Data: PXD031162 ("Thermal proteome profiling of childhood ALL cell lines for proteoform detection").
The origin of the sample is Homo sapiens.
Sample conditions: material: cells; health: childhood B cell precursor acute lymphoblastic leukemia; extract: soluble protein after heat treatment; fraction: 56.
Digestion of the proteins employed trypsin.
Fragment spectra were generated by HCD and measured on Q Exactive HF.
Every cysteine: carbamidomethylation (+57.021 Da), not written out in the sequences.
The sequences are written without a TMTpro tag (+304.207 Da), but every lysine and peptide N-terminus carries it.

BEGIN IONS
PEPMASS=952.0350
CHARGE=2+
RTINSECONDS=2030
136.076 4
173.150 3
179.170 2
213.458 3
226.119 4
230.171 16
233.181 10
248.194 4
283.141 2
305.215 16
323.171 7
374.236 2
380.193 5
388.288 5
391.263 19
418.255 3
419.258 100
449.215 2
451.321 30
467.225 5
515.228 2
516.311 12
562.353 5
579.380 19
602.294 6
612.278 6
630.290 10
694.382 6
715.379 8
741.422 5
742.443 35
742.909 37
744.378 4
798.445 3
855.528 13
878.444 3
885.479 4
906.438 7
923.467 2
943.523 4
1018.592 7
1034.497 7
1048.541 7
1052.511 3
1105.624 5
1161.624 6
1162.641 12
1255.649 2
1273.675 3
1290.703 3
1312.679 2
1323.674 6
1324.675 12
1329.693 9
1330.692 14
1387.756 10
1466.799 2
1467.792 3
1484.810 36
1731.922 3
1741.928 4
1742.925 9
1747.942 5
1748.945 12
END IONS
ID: NPPQGSYIYQK 99%
Backbone bonds with an ion: 10 of 10
Order not shown by the fragments: none
Assigned peaks: 136.076 = imm Y, 226.119 = internal PQ, 283.141 = internal PQG, 305.215 = tag ion, 323.171 = internal PPQ, 380.193 = internal PPQG, 391.263 = a1+, 419.258 = b1+, 451.321 = y1+, 467.225 = internal PPQGS, 516.311 = b2+, 562.353 = y2-NH3+, 579.380 = y2+, 630.290 = internal PPQGSY, 694.382 = y9++, 741.422 = b4+, 742.443 = y3+, 742.909 = y10++, 798.445 = b5+, 855.528 = y4+, 885.479 = b6+, 943.523 = parent-NH3++, 1018.592 = y5+, 1048.541 = b7+, 1105.624 = y6+, 1161.624 = b8+, 1162.641 = y7+, 1273.675 = y8-NH3+, 1290.703 = y8+, 1387.756 = y9+, 1466.799 = y10-H2O+, 1467.792 = y10-NH3+, 1484.810 = y10+